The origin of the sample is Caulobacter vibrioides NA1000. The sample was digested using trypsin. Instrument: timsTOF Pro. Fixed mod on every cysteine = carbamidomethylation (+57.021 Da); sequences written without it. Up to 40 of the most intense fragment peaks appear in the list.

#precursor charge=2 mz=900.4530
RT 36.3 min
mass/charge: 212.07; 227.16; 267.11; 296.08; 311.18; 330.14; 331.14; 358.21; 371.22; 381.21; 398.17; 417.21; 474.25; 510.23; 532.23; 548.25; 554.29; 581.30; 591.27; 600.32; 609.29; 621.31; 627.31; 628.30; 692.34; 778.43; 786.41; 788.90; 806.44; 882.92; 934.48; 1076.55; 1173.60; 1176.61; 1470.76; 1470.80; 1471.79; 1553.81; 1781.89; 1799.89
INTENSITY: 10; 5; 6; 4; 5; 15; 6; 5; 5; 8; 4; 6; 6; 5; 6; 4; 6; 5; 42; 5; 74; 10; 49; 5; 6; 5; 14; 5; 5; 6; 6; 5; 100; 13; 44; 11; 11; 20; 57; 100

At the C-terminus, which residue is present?
Arginine, written R.

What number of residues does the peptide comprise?
18 residues long.

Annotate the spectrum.
y12 at 1173.60 | p at 1799.89 | b6-H2O at 609.29 | b6 at 627.31 | y15 at 1470.76 | y16-H2O at 1553.81 | b3 at 330.14 | y16^2 at 786.41 | y6 at 621.31 | b2-NH3 at 212.07 | y5 at 474.25 | y9 at 934.48 | y7 at 692.34 | y4 at 417.21 | b5-H2O at 510.23 | y11 at 1076.55

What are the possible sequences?
1) NNTPTVPAAELAFGNGAR | 99%

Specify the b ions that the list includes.
b3 and b6.

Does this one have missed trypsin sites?
Count: 0.